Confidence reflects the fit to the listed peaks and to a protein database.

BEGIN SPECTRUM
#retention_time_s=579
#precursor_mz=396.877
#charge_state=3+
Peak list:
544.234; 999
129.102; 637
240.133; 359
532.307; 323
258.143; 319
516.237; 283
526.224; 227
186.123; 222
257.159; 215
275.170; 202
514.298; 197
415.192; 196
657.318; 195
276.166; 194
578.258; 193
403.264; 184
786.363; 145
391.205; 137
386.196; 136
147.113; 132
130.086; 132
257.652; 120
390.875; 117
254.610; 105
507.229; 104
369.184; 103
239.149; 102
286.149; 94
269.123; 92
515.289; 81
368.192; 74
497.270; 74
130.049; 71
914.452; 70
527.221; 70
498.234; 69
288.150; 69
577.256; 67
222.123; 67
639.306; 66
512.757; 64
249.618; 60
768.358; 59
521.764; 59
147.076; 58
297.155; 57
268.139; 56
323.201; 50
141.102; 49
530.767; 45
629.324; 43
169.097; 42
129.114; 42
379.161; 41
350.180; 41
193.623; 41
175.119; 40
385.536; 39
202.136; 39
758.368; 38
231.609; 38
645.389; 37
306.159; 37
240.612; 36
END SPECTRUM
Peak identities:
y1: 147.113
y2: 275.170
y3: 403.264
y3^2: 202.136
y4: 532.307
y5: 645.389
y5^2: 323.201
b2: 286.149
b3: 415.192
b4: 544.234
b5: 657.318
b6: 786.363
b7: 914.452
b8^2: 521.764
y1-18: 129.102
y1-17: 130.086
y2-18: 257.159
y2-17: 258.143
y3-17^2: 193.623
y4-18: 514.298
y4-18^2: 257.652
b2-18: 268.139
b2-17: 269.123
b4-18: 526.224
b5-18: 639.306
b6-18: 768.358
b8-18^2: 512.757
a4: 516.237
a5: 629.324
a6: 758.368
precursor-18^3: 390.875
precursor-17^3: 391.205
imm(R): 129.114
Interpretation: EREEIEKQK
Posterior probability: 90%
PTMs: none | Theoretical neutral mass: 1187.6146 Da | Cleavages seen: 7 of 8 | Neutral mass: 1187.609 Da

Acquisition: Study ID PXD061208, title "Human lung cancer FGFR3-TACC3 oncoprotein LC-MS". The biological source of the sample is Homo sapiens. Conditions of this sample: strain: A549; material: cell lysate immunoprecipitate; genotype: FGFR3 overexpression; extract: anti-FLAG immunoprecipitation. Proteolytic enzyme: trypsin. Data were collected with HCD fragmentation on Orbitrap Exploris 480.